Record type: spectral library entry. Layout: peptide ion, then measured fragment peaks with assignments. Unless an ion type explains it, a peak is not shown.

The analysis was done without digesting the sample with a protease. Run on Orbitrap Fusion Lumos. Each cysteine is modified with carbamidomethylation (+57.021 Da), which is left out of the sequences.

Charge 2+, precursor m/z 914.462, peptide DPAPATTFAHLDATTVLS
185.092  18 (a2+); 201.123  10 (y2-H2O+); 213.086  52 (b2+); 219.133  27 (y2+); 266.113  15 (b3-H2O+); 284.123  73 (b3+); 381.175  6 (b4+); 696.331  8 (b14-H2O++); 1009.469  10 (b10+); 1122.554  17 (b11+);
1209.582  100 (a12+); 1237.589  16 (b12+); 1409.664  9 (b14+); 1410.667  9 (b14+ iso1); 1492.705  81 (b15-H2O+); 1510.714  29 (b15+); 1544.789  26 (y15+); 1591.770  28 (b16-H2O+)
Estimated confidence: 99%